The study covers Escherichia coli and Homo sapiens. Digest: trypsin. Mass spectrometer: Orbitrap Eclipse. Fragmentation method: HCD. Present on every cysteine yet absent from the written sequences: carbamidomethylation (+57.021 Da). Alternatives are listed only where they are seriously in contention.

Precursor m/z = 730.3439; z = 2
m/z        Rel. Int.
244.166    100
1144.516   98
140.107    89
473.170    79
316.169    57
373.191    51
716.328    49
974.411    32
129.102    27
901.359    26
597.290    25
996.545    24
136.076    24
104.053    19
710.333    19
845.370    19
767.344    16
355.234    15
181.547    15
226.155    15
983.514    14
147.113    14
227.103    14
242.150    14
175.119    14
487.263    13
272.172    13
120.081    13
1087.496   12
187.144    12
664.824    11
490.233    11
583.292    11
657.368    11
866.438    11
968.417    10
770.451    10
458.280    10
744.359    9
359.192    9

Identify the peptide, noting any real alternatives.
MK[Propionyl]GLEEPEMDPK
Confidence: very likely

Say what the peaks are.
{"imm M": 104.053, "y1-H2O+": 129.102, "y1+": 147.113, "y2-H2O+": 226.155, "int. EP": 227.103, "int. K[Propionyl]G": 242.150, "y2+": 244.166, "b2+": 316.169, "int. K[Propionyl]GL": 355.234, "y3+": 359.192, "b3+": 373.191, "int. PEMD": 473.170, "y4+": 490.233, "y11++": 664.824, "y6+": 716.328, "b6+": 744.359, "y7+": 845.370, "y8+": 974.411, "y9+": 1087.496, "y10+": 1144.516}

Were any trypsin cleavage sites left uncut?
None present.

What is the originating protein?
Heterogeneous nuclear ribonucleoprotein U-like protein 2 (HNRNPUL2, Q1KMD3, Homo sapiens), residues 495 to 506.

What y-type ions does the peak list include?
y1, y2, y3, y4, y6, y7, y8, y9, y10 and y11.

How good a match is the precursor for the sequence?
The calculated m/z is 730.3440, so the error is -0.1 ppm.